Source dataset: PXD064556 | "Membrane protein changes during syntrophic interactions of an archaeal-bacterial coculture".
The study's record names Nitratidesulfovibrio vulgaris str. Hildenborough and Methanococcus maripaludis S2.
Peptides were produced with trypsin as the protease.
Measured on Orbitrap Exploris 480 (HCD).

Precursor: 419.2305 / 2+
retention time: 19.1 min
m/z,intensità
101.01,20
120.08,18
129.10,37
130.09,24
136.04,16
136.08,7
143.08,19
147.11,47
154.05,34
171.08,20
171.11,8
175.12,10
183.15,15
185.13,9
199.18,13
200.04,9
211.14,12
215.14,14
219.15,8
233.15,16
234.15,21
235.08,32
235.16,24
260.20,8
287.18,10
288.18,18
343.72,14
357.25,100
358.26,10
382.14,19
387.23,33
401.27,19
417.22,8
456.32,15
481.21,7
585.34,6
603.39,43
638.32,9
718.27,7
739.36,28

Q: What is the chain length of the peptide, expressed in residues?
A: Number of residues: 7.

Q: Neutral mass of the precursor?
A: The neutral mass is 836.446 Da, from (m/z − 1.00728) × 2.

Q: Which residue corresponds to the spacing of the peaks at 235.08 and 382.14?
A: The interval measures 147.06 and matches phenylalanine (F), residue mass 147.07.

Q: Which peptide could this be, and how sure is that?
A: SM[Oxidation]FVPIK
Certainty: near certain
Other candidates: none

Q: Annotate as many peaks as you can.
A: 147.11 y1 +K | 260.20 y2 +I | 357.25 y3 +P | 456.32 y4 +V | 603.39 y5 +F | 235.08 b2 +SM[Oxidation] | 382.14 b3 +F | 481.21 b4 +V | 129.10 y1-H2O | 130.09 y1-NH3 | 171.08 b2-CH4SO | 417.22 b4-CH4SO | 387.23 prec-CH4SO^2+ | 120.08 immonium F